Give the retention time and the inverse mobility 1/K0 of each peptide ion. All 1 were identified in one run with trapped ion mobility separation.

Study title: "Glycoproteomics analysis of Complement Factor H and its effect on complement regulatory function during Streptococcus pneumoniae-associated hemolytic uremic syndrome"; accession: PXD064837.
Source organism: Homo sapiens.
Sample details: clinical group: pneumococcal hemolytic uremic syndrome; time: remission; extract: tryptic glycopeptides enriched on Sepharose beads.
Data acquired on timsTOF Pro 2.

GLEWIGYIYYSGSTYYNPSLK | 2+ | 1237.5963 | 19.7 min | 1.231